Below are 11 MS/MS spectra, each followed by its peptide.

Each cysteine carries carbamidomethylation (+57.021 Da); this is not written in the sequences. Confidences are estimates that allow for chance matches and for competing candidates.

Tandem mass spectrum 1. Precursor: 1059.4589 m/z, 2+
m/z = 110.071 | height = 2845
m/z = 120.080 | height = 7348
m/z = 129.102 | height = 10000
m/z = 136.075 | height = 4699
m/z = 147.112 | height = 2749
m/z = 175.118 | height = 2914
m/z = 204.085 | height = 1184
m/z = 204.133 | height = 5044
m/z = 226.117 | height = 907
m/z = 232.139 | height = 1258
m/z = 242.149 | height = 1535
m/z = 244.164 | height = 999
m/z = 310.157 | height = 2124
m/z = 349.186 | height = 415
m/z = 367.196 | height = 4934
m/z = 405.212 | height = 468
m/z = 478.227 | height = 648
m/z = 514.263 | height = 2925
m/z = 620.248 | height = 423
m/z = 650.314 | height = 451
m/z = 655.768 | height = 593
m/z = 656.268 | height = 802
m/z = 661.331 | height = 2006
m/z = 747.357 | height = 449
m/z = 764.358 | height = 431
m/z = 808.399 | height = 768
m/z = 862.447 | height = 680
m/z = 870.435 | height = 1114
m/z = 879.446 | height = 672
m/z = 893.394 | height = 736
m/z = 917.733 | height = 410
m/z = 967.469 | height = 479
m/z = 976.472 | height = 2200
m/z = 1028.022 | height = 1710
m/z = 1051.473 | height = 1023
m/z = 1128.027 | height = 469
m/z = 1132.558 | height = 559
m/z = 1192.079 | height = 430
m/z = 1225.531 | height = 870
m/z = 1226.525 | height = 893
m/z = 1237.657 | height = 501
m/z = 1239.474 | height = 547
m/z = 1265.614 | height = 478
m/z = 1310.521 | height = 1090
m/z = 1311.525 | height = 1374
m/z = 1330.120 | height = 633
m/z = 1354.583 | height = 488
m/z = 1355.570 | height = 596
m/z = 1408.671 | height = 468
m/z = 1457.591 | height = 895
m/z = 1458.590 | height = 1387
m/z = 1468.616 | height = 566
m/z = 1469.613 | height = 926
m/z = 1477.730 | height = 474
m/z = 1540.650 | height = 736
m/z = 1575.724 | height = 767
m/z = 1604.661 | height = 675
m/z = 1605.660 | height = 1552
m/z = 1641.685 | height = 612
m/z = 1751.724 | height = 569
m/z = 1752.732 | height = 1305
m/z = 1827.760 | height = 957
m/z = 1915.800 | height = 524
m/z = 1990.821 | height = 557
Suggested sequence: KYGETANECGEAFFFYGK
Match probability: 99%
Other contenders: none close
Protein match: Nuclear autoantigenic sperm protein (NASP, P49321)
Identified fragments:
F immonium 120.080
y1-H2O 129.102
Y immonium 136.075
y1 147.112
y2 204.133
b3 349.186
y3 367.196
b4 478.227
y4 514.263
b11²⁺ 620.248
b6 650.314
b12²⁺ 655.768
b12²⁺ 13C 656.268
y5 661.331
b7 764.358
y6 808.399
b8 893.394
y10 1225.531
y10 13C 1226.525
b12 1310.521
b12 13C 1311.525
y11 1354.583
b13 1457.591
b13 13C 1458.590
y12 1468.616
y12 13C 1469.613
b14 1604.661
b15 1751.724

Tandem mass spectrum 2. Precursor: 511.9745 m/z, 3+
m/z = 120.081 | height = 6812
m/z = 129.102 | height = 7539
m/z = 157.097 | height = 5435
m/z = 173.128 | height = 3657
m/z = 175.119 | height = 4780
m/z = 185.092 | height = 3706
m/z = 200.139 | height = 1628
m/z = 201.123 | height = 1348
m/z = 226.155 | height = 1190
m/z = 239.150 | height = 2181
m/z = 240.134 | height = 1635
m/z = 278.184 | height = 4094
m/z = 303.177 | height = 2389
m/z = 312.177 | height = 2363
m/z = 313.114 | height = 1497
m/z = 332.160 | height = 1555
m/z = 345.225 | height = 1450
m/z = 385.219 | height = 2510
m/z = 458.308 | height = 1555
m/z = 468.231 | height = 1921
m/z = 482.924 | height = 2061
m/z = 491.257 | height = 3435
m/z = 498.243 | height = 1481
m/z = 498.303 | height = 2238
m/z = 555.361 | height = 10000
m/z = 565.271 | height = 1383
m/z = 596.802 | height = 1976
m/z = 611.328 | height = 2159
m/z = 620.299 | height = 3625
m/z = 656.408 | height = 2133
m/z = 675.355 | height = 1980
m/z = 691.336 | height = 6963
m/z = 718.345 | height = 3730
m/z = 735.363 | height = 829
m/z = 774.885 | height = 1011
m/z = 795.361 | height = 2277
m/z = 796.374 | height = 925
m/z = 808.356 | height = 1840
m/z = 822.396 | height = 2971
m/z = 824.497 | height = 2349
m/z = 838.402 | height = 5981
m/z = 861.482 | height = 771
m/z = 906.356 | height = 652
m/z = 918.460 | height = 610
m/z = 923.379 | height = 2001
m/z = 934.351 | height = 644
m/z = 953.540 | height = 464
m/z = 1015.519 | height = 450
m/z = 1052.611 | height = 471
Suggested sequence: QKPKVEPATPLAVR
Match probability: 99%
Other contenders: none close
Protein match: Rab3 GTPase-activating protein non-catalytic subunit (RAB3GAP2, Q9H2M9)
Identified fragments:
b2-H2O²⁺ 120.081
y1 175.119
b2-H2O 239.150
b2-NH3 240.134
y5²⁺ 278.184
y3 345.225
y4 458.308
y5 555.361
y6 656.408
y8 824.497
b8-NH3 861.482
y9 953.540
y10 1052.611

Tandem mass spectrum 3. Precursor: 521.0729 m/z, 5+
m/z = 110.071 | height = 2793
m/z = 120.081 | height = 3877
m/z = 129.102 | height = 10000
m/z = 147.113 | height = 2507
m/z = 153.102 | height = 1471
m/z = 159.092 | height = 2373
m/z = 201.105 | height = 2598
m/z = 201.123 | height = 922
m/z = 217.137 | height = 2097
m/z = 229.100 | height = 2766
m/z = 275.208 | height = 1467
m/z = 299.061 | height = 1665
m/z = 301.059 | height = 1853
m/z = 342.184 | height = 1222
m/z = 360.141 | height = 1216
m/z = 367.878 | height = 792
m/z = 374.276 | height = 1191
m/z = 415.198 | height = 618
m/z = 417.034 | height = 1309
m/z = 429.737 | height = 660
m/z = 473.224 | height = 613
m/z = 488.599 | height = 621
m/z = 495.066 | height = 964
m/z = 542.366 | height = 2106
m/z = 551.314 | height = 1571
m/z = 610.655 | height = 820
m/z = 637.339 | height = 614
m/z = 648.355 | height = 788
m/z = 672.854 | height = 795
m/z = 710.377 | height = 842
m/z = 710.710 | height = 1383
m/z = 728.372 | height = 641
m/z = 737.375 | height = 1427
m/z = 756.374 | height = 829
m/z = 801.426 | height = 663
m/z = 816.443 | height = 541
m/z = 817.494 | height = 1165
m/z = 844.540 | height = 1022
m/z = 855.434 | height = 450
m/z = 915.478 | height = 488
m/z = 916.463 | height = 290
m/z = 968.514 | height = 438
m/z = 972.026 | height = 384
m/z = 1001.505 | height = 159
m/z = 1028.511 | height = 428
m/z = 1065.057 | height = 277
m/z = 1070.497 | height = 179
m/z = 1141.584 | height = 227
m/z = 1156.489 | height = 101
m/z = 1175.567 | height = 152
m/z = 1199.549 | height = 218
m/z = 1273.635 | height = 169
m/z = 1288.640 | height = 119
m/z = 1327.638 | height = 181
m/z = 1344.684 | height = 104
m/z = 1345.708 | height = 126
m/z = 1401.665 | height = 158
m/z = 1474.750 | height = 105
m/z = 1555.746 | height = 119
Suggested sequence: MPMIWLDLKEAGDFHFQPAVKK
Match probability: 99%
Other contenders: none close
Protein match: Tyrosine-protein phosphatase non-receptor type 23 (PTPN23, Q9H3S7)
Identified fragments:
H immonium 110.071
F immonium 120.081
y1-H2O 129.102
y1 147.113
W immonium 159.092
a2 201.105
b2 229.100
y2 275.208
internal PMI 342.184
b3 360.141
y9³⁺ 367.878
y3 374.276
internal WLD 415.198
b4 473.224
y5 542.366
y9²⁺ 551.314
y16³⁺ 610.655
y11²⁺ 637.339
y17³⁺ 648.355
y12²⁺ 672.854
y18³⁺ 710.377
y18³⁺ 13C 710.710
y13-H2O²⁺ 728.372
y13²⁺ 737.375
internal PMIWLD 756.374
y14²⁺ 801.426
y7 817.494
y16²⁺ 915.478
y17²⁺ 972.026
y18²⁺ 1065.057
b18-NH3²⁺ 1070.497

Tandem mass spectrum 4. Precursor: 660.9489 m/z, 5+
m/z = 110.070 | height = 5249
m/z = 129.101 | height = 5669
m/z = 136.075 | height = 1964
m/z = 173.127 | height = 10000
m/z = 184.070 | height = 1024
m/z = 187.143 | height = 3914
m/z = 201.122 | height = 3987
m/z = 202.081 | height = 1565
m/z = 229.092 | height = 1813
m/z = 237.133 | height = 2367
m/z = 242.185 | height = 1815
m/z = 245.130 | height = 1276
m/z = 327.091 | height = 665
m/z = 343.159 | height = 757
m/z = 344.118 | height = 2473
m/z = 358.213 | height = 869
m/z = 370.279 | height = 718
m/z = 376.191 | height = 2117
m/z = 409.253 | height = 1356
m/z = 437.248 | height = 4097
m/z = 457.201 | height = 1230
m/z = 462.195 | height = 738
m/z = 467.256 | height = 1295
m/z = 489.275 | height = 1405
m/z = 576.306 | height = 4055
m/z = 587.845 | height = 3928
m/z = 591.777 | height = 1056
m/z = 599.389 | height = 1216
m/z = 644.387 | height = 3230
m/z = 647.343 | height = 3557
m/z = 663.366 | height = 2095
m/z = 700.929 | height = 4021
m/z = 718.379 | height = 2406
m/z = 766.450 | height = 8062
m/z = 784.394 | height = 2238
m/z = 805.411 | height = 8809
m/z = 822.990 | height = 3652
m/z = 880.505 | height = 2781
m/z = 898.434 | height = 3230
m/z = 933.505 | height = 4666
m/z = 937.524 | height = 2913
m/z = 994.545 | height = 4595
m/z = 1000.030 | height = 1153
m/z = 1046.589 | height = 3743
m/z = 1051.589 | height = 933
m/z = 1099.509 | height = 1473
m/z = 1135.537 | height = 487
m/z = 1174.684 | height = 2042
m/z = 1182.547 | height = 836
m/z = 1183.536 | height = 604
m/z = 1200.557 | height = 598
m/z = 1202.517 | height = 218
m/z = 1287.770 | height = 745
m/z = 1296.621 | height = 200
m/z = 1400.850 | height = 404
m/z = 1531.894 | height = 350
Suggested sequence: SIVHPSYNSNTLNNDIMLIKLKSAASLNSR
Match probability: 99%
Other contenders: none close
Protein match: Serine protease 1 (PRSS1, P00760)
Identified fragments:
H immonium 110.070
Y immonium 136.075
a2 173.127
internal NS-H2O 184.070
b2 201.122
internal NS 202.081
internal NN 229.092
internal VH 237.133
internal IK 242.185
internal IM 245.130
internal NDI 343.159
internal NND 344.118
internal IML 358.213
internal KLK 370.279
y3 376.191
a4 409.253
b4 437.248
internal LNND 457.201
internal PSYN 462.195
y9²⁺ 467.256
y4 489.275
y5 576.306
y11²⁺ 587.845
b11-H2O²⁺ 591.777
y12²⁺ 644.387
y6 647.343
y18³⁺ 663.366
y13²⁺ 700.929
y7 718.379
y14²⁺ 766.450
b7 784.394
y8 805.411
y15²⁺ 822.990
y16²⁺ 880.505
b8 898.434
y9 933.505
y17²⁺ 937.524
y18²⁺ 994.545
y10 1046.589
b10 1099.509
y11 1174.684
b11-H2O 1182.547
b11-NH3 1183.536
b11 1200.557
y12 1287.770
b12-NH3 1296.621
y13 1400.850
y14 1531.894

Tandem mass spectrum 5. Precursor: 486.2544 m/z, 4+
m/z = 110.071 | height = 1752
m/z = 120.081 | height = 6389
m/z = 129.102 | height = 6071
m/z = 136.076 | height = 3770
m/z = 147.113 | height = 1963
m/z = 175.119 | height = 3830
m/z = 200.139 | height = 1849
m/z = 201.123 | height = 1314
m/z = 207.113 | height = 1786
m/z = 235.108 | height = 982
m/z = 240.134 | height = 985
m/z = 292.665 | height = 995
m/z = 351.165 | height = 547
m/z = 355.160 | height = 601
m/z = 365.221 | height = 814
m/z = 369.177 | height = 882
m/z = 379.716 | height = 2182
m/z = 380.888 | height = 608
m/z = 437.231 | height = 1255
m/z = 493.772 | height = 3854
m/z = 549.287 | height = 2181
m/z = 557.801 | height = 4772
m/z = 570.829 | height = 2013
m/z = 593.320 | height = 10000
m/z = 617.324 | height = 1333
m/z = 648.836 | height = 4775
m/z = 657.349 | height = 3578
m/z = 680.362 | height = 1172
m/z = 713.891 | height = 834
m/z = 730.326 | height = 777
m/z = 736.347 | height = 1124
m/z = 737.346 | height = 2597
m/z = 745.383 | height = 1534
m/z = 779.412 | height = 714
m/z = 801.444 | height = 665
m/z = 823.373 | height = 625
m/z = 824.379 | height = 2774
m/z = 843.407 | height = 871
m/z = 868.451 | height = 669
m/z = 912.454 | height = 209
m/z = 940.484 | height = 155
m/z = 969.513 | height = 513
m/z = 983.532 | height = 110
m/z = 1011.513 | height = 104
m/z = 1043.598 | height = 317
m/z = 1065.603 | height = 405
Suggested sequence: [-17.0265]-QKEM[+15.9949]LQAQLDREAQVR
Match probability: 99%
Other contenders: none close
Protein match: Stalled ribosome sensor GCN1 (GCN1, Q92616)
Identified fragments:
y1 175.119
b2 240.134
b3-H2O 351.165
b3 369.177
y6²⁺ 379.716
y7²⁺ 437.231
y8²⁺ 493.772
y9-NH3²⁺ 549.287
y9²⁺ 557.801
y10²⁺ 593.320
y11-NH3²⁺ 648.836
y11²⁺ 657.349
y12²⁺ 713.891
y8-NH3 969.513

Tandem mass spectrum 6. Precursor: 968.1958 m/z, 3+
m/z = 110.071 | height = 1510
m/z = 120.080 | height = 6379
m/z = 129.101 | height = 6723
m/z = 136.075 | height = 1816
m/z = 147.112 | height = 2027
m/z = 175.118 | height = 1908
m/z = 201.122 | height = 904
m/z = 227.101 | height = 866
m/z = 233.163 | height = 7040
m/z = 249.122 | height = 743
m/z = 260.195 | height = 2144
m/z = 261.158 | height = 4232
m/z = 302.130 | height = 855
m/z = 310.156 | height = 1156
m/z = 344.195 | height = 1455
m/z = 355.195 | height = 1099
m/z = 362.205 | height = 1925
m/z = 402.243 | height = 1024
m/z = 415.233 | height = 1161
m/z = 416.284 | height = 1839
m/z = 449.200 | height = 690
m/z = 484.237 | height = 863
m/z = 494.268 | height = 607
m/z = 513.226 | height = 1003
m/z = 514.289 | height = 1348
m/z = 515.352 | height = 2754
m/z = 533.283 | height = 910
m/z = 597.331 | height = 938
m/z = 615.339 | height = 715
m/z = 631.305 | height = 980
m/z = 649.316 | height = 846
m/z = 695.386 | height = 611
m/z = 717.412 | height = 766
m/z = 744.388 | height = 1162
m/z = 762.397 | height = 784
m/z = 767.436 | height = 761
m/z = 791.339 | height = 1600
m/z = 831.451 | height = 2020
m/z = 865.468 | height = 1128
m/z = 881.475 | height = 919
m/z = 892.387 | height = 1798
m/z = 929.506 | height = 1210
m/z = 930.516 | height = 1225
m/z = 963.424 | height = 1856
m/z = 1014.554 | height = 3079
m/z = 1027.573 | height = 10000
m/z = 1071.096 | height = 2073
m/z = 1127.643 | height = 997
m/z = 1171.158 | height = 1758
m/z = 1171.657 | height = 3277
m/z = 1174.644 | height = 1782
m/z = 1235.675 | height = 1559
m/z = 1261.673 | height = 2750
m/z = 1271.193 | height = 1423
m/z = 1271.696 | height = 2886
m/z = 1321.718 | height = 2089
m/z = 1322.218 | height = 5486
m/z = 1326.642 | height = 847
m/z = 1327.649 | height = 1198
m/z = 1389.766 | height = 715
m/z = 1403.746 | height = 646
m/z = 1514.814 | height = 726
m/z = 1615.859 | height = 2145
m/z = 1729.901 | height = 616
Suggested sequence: LFTAESLIGLKNPEKSFPVNSDVGVLK
Match probability: 99%
Other contenders: none close
Protein match: Coatomer subunit delta (ARCN1, P48444)
Identified fragments:
F immonium 120.080
y1-H2O 129.101
y1 147.112
internal SL 201.122
internal PE 227.101
a2 233.163
internal FT 249.122
y2 260.195
b2 261.158
internal TAE 302.130
b3-H2O 344.195
internal PEK 355.195
b3 362.205
b4-H2O 415.233
y4 416.284
internal FTAE 449.200
internal PVNSD 513.226
y10²⁺ 514.289
y5 515.352
b6-H2O 631.305
b6 649.316
y13²⁺ 695.386
y7 717.412
b7-H2O 744.388
b7 762.397
y8 831.451
y25³⁺ 881.475
y17²⁺ 929.506
y9 930.516
y19²⁺ 1014.554
y10 1027.573
y20²⁺ 1071.096
y21²⁺ 1127.643
y22²⁺ 1171.158
y22²⁺ 13C 1171.657
y11 1174.644
y23²⁺ 1235.675
y12 1261.673
y24²⁺ 1271.193
y24²⁺ 13C 1271.696
y25²⁺ 1321.718
y25²⁺ 13C 1322.218
y13 1389.766
y15 1615.859
y16 1729.901

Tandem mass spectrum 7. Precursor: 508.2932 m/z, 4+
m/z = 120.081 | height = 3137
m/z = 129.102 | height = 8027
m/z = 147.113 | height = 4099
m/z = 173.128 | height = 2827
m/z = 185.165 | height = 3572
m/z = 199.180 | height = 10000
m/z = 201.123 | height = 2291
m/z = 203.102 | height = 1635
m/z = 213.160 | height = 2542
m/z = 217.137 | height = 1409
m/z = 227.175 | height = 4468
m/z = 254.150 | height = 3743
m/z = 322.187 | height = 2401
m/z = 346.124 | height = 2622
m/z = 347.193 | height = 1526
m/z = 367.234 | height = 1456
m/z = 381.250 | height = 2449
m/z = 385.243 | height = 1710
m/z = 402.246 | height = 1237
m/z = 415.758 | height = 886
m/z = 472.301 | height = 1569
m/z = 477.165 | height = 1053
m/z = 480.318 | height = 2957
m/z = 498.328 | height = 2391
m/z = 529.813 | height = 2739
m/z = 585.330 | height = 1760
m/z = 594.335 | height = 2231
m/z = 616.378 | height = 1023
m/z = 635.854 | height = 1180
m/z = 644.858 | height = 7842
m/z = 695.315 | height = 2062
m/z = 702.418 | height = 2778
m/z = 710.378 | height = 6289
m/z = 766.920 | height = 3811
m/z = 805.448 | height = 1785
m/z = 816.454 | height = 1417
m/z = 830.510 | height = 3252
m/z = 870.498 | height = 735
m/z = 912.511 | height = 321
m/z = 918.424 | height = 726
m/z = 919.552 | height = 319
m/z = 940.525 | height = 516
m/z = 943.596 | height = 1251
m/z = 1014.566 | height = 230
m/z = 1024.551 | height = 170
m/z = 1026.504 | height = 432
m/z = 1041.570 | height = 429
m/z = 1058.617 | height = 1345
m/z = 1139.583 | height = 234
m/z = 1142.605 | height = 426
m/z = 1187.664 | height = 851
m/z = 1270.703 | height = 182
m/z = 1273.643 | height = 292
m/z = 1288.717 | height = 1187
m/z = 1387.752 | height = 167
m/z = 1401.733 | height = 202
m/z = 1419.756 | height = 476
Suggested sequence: IIATVLMTEDIKLNKAEK
Match probability: 99%
Other contenders: none close
Protein match: Eukaryotic translation initiation factor 4 gamma 1 (EIF4G1, Q04637)
Identified fragments:
y1-H2O 129.102
y1 147.113
internal TV-CO 173.128
internal VL-CO 185.165
a2 199.180
internal TV 201.123
internal VL 213.160
b2 227.175
internal TED 346.124
y3 347.193
b4-H2O 381.250
internal IATV 385.243
y7²⁺ 415.758
y8²⁺ 472.301
internal MTED 477.165
b5-H2O 480.318
b5 498.328
y9²⁺ 529.813
y10-H2O²⁺ 585.330
y10²⁺ 594.335
y11-H2O²⁺ 635.854
y11²⁺ 644.858
y6 702.418
y12²⁺ 710.378
y13²⁺ 766.920
y14²⁺ 816.454
y7 830.510
y8 943.596
y9 1058.617
y10 1187.664
y11-H2O 1270.703
y11 1288.717
y12-H2O 1401.733
y12 1419.756

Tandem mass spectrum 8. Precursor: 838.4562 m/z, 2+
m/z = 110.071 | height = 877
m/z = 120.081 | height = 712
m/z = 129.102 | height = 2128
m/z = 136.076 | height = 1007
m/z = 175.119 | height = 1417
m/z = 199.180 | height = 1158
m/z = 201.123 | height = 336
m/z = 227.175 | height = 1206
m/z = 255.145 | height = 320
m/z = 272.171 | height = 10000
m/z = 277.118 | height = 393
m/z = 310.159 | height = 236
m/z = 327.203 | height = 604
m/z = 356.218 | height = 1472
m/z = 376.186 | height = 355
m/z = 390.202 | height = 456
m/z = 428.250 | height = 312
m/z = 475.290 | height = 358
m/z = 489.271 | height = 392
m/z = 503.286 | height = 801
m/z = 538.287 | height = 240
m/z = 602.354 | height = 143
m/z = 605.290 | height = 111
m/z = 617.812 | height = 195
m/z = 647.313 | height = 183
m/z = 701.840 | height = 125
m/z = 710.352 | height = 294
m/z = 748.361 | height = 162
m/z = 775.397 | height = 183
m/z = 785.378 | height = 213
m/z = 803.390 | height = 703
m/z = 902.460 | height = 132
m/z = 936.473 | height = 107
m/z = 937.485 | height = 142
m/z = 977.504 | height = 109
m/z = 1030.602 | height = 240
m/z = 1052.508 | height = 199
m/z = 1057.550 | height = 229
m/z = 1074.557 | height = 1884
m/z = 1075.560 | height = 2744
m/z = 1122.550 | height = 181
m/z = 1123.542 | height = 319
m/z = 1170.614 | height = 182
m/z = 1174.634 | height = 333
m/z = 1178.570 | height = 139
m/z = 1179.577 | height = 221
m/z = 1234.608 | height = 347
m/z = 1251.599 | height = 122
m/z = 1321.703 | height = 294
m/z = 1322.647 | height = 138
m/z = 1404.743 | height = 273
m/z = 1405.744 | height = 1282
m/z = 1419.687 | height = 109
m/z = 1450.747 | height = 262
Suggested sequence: IIEFVPTKTPYDPR
Match probability: 99%
Other contenders: none close
Protein match: Acetyl-CoA carboxylase 1 (ACACA, Q13085)
Identified fragments:
F immonium 120.081
Y immonium 136.076
y1 175.119
a2 199.180
b2 227.175
y2-NH3 255.145
y2 272.171
internal EF 277.118
internal PTK 327.203
b3 356.218
internal EFV 376.186
internal IEF 390.202
internal PTKT 428.250
a4 475.290
internal IEFV 489.271
b4 503.286
b5 602.354
y5 647.313
y6 748.361
y8 977.504
y9 1074.557
b12 1404.743

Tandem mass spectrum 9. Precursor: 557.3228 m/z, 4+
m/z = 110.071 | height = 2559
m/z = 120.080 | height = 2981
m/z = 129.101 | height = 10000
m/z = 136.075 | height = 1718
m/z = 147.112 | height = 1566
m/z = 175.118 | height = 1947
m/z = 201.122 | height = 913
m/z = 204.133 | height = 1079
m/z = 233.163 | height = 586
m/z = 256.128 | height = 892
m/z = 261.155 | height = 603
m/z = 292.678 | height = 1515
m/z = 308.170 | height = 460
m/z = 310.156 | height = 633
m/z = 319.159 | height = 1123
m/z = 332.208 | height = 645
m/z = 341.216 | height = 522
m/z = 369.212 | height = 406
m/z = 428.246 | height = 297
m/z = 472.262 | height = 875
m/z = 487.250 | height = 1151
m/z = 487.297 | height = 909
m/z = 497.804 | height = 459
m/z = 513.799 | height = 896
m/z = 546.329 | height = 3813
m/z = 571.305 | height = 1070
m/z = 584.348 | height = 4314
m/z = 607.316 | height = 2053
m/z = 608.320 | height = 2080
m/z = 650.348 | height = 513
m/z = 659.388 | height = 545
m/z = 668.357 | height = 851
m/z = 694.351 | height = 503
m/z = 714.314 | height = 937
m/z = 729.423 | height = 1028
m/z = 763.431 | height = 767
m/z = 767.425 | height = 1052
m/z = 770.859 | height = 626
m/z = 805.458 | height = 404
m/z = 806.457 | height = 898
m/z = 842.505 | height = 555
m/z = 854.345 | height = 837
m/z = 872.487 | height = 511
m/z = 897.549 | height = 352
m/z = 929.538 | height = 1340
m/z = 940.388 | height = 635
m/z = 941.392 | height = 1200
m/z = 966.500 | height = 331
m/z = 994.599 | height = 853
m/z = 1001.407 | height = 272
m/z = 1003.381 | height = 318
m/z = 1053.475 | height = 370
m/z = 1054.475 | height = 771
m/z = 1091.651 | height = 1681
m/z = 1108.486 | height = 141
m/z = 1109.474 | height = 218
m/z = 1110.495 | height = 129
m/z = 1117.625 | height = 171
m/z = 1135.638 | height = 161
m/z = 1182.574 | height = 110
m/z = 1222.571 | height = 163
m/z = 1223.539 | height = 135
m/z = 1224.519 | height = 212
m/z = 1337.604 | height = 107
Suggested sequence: ALEKEPVPSALPPSLIPPSKR
Match probability: 90%
Other contenders: none close
Protein match: Epidermal growth factor receptor substrate 15-like 1 (EPS15L1, Q9UBC2)
Identified fragments:
y1 175.118
internal PSA 256.128
y5²⁺ 292.678
y9³⁺ 332.208
internal PSAL 369.212
y4 487.297
y9²⁺ 497.804
y10²⁺ 546.329
b5 571.305
y5 584.348
b6-H2O 650.348
b6 668.357
b7 767.425
y8 897.549
y9 994.599
y10 1091.651
b11-H2O 1117.625
b11 1135.638

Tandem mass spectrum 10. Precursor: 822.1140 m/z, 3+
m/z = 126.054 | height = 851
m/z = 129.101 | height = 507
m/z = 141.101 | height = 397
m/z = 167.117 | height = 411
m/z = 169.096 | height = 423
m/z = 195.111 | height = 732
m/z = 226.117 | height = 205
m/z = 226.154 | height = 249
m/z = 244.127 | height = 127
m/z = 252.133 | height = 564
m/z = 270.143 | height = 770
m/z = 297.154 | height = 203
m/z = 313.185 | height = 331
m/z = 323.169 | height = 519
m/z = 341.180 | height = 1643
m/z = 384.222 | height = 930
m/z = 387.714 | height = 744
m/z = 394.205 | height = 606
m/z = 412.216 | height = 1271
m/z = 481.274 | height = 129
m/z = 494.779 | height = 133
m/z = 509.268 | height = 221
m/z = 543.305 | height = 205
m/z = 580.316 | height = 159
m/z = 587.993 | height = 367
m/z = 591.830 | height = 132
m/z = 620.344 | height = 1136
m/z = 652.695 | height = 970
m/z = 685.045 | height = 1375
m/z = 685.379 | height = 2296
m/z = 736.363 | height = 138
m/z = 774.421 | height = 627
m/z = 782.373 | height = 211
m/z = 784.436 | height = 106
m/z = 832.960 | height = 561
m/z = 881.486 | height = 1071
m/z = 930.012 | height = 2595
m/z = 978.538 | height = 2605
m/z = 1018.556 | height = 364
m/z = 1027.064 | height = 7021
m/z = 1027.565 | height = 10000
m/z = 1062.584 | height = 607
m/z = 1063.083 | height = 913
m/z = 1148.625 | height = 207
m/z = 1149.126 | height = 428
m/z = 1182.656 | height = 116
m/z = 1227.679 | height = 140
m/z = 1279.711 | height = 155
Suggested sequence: APTAAPPPPPPSRPSVAVPPPPPNR
Match probability: 99%
Other contenders: none close
Protein match: Actin nucleation-promoting factor WASL (WASL, O00401)
Identified fragments:
a2 141.101
internal PP-CO 167.117
b2 169.096
internal PP 195.111
internal TAA-H2O 226.117
internal TAA 244.127
b3-H2O 252.133
b3 270.143
a4 313.185
b4-H2O 323.169
b4 341.180
a5 384.222
y7²⁺ 387.714
b5-H2O 394.205
b5 412.216
a6 481.274
b6 509.268
y5 580.316
y7 774.421
y15²⁺ 784.436
y16²⁺ 832.960
y17²⁺ 881.486
y18²⁺ 930.012
y19²⁺ 978.538
y20-NH3²⁺ 1018.556
y20²⁺ 1027.064
y20²⁺ 13C 1027.565
y21²⁺ 1062.584
y21²⁺ 13C 1063.083
y23²⁺ 1148.625
y23²⁺ 13C 1149.126
y12 1227.679

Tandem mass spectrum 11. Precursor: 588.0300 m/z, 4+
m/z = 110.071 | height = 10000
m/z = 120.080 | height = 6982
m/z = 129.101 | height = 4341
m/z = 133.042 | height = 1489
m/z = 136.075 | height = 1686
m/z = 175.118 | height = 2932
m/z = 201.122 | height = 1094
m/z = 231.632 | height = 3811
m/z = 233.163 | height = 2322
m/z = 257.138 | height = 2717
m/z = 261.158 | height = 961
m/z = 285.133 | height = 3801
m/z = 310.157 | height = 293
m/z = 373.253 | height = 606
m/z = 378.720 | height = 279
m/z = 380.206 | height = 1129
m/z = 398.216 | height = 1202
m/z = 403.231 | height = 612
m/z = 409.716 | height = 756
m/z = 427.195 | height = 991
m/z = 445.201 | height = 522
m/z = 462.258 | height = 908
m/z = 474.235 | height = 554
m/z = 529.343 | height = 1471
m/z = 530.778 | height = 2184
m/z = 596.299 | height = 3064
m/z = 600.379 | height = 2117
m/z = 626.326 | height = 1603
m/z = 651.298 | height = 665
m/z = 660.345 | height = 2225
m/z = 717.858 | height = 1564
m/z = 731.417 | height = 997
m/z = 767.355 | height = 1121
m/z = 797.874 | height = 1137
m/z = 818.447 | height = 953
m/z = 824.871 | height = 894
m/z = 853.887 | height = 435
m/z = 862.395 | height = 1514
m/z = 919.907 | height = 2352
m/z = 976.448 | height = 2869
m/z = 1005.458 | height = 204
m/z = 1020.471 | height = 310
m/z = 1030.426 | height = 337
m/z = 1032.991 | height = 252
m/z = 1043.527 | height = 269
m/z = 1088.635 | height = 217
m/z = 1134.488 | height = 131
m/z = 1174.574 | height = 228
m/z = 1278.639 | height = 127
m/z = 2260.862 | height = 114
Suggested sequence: HFILDECDKMLEQLDMRR
Match probability: 99%
Other contenders: none close
Protein match: Spliceosome RNA helicase DDX39B (DDX39B, Q13838)
Identified fragments:
H immonium 110.071
F immonium 120.080
C(cam) immonium 133.042
y1 175.118
y3²⁺ 231.632
internal FI-CO 233.163
a2 257.138
internal FI 261.158
b2 285.133
b3-H2O 380.206
b3 398.216
y6²⁺ 409.716
y3 462.258
y7²⁺ 474.235
y8²⁺ 530.778
y9²⁺ 596.299
b5 626.326
y15³⁺ 651.298
y10²⁺ 660.345
y11²⁺ 717.858
y12²⁺ 797.874
y13-NH3²⁺ 853.887
y13²⁺ 862.395
y14²⁺ 919.907
y15²⁺ 976.448
b8 1030.426
y16²⁺ 1032.991
y8-NH3 1043.527
y9-NH3 1174.574

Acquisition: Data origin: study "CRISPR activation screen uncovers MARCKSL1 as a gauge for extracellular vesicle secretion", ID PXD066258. The sample under study is from Homo sapiens. The study asks how cells balance plasma membrane budding and late endosome fusion in extracellular vesicle release, following up a CRISPRa screen that identified MARCKSL1 as a regulator of CD63 surface display. These runs are gel bands from TurboID proximity biotinylation pull-downs used to find MARCKSL1 interaction partners in human cells. Enzymatic digestion was performed using trypsin. Dissociation method: HCD.